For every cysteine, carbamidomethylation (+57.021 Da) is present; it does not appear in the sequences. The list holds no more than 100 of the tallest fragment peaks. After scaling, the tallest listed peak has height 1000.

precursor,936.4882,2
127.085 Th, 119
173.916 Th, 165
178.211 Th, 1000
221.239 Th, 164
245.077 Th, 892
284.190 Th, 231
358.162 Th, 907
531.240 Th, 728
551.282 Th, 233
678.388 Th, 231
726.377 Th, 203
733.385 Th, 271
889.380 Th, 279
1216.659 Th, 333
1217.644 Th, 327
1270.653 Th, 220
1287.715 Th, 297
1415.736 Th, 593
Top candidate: DELVQALQEISVEDRK
Estimated probability: 0.90
Calculated monoisotopic mass: 1870.9636 Da | Mass error: -0.9 ppm | Backbone bonds with an ion: 5 of 15 | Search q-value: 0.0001 | Stretches of unproven order: D1-E2, Q5-A6, L7-I10, S11-K16
Assigned peaks:
- 733.385: y6
- 1216.659: y10
- 1415.736: y12
- 245.077: b2
- 358.162: b3
- 1270.653: y11-17

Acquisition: Organisms in this study: Spodoptera frugiperda and Trichoplusia ni. The sample: strain: High Five; material: cells; extract: tryptic peptides, high pH reversed-phase prefractionated; method: MaxQuant Andromeda peak list, HCD FTMS. Digestion was done with trypsin. Where isotope peaks gave a fragment's charge, it was converted to its singly charged m/z.